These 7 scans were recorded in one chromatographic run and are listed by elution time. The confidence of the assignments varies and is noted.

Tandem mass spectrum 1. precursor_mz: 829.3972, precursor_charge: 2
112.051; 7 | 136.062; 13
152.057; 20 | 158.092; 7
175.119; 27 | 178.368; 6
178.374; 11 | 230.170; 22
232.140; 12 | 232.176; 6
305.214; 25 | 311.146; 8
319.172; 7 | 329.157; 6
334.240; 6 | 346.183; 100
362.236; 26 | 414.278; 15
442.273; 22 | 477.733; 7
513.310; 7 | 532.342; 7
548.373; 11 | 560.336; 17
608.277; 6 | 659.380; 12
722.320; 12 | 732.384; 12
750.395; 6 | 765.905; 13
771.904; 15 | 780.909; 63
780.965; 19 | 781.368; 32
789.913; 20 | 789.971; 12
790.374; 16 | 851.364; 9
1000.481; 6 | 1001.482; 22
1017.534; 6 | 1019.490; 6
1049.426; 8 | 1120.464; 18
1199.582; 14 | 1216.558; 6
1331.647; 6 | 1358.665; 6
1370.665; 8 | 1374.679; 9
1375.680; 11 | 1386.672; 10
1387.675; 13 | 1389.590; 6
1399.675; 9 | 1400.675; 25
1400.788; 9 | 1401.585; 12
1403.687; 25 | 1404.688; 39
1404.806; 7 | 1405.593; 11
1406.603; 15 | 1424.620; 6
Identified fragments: y1 (175.119), y2 (232.140), y3 (319.172), b1 (362.236), b3 (560.336), y1-17 (158.092), y11-98 (1000.481), a1 (334.240), a3 (532.342), cleaved tag (305.214)
Sequence: [TMTpro]-GPTPS[Phospho]GTNVGSSGR
Confidence: 35%
Alternatives: [TMTpro]-GPTPSGT[Phospho]NVGSSGR (20%); [TMTpro]-GPTPSGTNVGS[Phospho]SGR (15%); other (30%)
Too few site-determining ions to place the modification firmly.

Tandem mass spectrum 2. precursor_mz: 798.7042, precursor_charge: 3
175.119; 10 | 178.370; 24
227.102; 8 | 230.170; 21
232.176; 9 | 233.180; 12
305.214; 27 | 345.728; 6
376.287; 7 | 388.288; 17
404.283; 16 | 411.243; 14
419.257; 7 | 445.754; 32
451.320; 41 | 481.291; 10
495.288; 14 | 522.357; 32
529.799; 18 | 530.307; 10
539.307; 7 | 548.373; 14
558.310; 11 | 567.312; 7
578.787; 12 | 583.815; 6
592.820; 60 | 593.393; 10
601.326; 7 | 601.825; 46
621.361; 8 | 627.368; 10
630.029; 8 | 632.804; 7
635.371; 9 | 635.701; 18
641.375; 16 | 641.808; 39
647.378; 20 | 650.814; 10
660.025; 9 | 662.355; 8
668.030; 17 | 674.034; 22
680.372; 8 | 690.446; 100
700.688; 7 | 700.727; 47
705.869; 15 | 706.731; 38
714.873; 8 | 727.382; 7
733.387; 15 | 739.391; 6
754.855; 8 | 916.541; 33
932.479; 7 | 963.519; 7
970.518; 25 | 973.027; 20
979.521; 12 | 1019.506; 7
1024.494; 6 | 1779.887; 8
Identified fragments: y1 (451.320), y2 (522.357), y3 (593.393), y4 (690.446), y4^2 (345.728), y6 (916.541), b1 (404.283), b5^2 (411.243), b6-98^2 (445.754), b7-98^2 (495.288), b8-98^2 (578.787), a1 (376.287), cleaved tag (305.214)
Sequence: [TMTpro]-VSSSRS[Phospho]VS[Phospho]GS[Phospho]PEPAAK[TMTpro]
Confidence: 90%

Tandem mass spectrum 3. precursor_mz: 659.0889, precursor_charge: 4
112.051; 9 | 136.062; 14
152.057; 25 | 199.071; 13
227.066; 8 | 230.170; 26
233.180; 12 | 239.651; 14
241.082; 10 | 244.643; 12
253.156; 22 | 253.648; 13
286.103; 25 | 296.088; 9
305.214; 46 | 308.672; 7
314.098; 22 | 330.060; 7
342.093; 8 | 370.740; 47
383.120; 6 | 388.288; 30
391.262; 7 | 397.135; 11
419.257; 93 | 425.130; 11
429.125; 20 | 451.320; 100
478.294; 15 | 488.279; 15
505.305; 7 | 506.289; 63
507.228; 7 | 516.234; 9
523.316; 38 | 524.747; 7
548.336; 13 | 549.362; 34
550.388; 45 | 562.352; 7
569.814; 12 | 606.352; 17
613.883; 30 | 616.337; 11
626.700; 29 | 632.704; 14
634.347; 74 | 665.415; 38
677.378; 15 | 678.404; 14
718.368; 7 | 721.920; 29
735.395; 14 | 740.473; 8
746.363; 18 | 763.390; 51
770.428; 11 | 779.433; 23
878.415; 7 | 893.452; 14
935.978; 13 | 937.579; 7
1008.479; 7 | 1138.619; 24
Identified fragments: y1 (451.320), y2 (550.388), y3 (665.415), y4^2 (549.362), y5^2 (613.883), y6^2 (678.404), y7^2 (721.920), y8^2 (779.433), y11^2 (935.978), b1 (419.257), b2 (506.289), b3 (634.347), b4 (763.390), b5 (878.415), y8-18^2 (770.428), b2-18 (488.279), b3-18 (616.337), b4-17 (746.363), a1 (391.262), a2 (478.294), a3 (606.352), a4 (735.395), S[Dehydrated]E internal (199.071), EDS[Dehydrated]-18 internal (296.088), EDS[Dehydrated] internal (314.098), DS[Dehydrated]ED internal (429.125), K[TMTpro]D internal (548.336), EK[TMTpro] internal (562.352), EK[TMTpro]D internal (677.378), cleaved tag (305.214)
Sequence: [TMTpro]-NSQEDS[Dehydrated]EDSEEK[TMTpro]DVK[TMTpro]
Confidence: 70%
Alternatives: [TMTpro]-NSQEDSE[Dehydrated]DSEEK[TMTpro]DVK[TMTpro] (10%); [TMTpro]-NSQEDSED[Dehydrated]SEEK[TMTpro]DVK[TMTpro] (5%); other (15%)
Too few site-determining ions to place the modification firmly.

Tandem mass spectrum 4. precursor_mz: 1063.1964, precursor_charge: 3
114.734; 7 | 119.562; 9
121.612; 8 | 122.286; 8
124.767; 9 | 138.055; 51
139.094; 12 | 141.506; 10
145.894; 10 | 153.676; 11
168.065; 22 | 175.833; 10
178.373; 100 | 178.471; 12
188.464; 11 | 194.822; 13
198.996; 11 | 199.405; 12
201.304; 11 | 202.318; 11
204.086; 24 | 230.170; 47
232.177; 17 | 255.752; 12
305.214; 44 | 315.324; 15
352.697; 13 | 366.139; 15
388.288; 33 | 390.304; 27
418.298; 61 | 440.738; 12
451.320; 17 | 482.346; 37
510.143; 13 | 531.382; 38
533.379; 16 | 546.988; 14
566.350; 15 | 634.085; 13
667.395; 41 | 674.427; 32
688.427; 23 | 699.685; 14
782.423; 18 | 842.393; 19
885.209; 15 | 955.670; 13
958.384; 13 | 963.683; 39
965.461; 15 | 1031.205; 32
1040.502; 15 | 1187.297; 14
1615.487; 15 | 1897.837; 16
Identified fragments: y2 (566.350), y3 (667.395), y4 (782.423), y6 (1040.502), b1 (418.298), b2 (531.382), b3 (963.683), b3^2 (482.346), b7^2 (688.427), a1 (390.304), cleaved tag (305.214)
Sequence: [TMTpro]-LLK[TMTpro]PGEEPS[Phospho]EYTDEEDTK[TMTpro]D
Confidence: 45%
Alternatives: [TMTpro]-LLK[TMTpro]PGEEPSEYT[Phospho]DEEDTK[TMTpro]D (25%); [TMTpro]-LLK[TMTpro]PGEEPSEY[Phospho]TDEEDTK[TMTpro]D (20%)
Too few site-determining ions to place the modification firmly.

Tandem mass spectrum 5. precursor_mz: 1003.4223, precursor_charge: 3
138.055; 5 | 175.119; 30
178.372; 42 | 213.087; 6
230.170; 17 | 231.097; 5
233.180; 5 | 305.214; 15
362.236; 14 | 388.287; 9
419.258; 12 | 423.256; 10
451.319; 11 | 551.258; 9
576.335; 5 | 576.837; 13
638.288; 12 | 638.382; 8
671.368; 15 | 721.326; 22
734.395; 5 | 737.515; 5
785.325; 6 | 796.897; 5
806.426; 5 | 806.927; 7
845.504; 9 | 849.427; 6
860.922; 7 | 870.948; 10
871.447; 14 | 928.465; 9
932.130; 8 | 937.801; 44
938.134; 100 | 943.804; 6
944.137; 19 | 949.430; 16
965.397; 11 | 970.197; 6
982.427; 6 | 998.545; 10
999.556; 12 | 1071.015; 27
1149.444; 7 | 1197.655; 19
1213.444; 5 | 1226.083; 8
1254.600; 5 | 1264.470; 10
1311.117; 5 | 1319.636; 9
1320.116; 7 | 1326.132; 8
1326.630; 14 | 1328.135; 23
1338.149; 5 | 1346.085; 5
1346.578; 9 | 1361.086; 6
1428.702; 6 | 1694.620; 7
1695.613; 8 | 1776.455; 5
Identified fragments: y1 (175.119), y4 (551.258), y5 (638.288), y6 (785.325), b1 (419.258), b4^2 (576.837), b6^2 (734.395), b8^2 (849.427), y6-64 (721.326), y8-64 (965.397), y10-98 (1213.444), cleaved tag (305.214)
Sequence: [TMTpro]-NWK[TMTpro]DWEDDS[Phospho]DEDM[Oxidation]SNFDR
Confidence: 90%

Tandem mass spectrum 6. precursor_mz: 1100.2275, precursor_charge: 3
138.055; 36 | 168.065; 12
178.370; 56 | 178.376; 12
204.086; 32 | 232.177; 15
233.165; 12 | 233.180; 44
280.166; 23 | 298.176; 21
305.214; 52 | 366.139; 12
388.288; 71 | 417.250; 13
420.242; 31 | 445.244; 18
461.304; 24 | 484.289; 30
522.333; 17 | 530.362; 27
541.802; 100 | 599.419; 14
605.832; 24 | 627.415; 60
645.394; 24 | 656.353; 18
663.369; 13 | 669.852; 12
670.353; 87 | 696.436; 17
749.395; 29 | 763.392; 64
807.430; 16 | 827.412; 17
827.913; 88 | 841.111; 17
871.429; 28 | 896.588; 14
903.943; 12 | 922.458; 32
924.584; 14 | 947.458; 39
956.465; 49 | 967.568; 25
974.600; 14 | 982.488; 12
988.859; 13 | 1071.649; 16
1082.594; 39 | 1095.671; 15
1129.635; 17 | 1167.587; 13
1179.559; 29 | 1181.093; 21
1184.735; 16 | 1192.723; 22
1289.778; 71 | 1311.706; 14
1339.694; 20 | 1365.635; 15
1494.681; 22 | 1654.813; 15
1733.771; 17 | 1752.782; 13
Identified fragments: y6 (663.369), y7 (1095.671), y8 (1192.723), y9 (1289.778), y9^2 (645.394), b1 (420.242), b3 (967.568), b3^2 (484.289), b4 (1082.594), b4^2 (541.802), b5^2 (605.832), b6 (1339.694), b6^2 (670.353), b7^2 (763.392), b8 (1654.813), b8^2 (827.913), b9^2 (871.429), b11-98^2 (956.465), a6 (1311.706), PTV-18 internal (280.166), PTV internal (298.176), PTVF internal (445.244), PK[TMTpro] internal (530.362), PPK[TMTpro] internal (627.415), PPK[TMTpro]PTV internal (924.584), PK[TMTpro]PTVF internal (974.600), cleaved tag (305.214)
Sequence: [TMTpro]-DK[TMTpro]DDQEWESTS[Phospho]PPK[TMTpro]PTVFIS
Confidence: 85%
Alternatives: [TMTpro]-DK[TMTpro]DDQEWEST[Phospho]SPPK[TMTpro]PTVFIS (10%)
Too few site-determining ions to place the modification firmly.

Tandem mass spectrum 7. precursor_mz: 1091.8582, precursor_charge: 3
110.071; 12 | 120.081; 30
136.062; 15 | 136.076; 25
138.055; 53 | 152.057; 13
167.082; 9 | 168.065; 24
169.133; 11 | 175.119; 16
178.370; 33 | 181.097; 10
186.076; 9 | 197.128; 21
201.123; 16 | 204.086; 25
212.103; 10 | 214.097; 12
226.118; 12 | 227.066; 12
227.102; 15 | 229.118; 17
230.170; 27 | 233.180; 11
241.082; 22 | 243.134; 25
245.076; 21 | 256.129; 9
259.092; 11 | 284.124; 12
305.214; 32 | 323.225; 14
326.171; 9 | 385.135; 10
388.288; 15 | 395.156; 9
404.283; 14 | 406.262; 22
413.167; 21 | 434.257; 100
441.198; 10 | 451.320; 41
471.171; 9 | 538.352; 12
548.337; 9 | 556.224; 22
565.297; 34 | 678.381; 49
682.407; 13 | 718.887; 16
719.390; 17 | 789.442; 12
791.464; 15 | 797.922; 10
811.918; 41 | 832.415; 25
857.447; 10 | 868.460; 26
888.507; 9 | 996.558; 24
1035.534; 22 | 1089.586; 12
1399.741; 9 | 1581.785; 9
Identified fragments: b1 (434.257), b4 (832.415), b7^2 (718.887), b9^2 (811.918), b10^2 (868.460), y2-18 (243.134), a1 (406.262), PVE internal (326.171), PVED internal (441.198), PVEDD internal (556.224), cleaved tag (305.214), b7^2 isotope (719.390)
Sequence: [TMTpro]-EPWDGK[TMTpro]DGELPVEDDIDLS[Phospho]DVEL
Confidence: 60%
Alternatives: other (40%)

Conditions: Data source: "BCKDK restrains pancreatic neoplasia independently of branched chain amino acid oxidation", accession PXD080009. The analysed material came from Mus musculus. Proteolysis was carried out with trypsin. The fragmentation method was HCD, and the measurements were made on Orbitrap Fusion Lumos.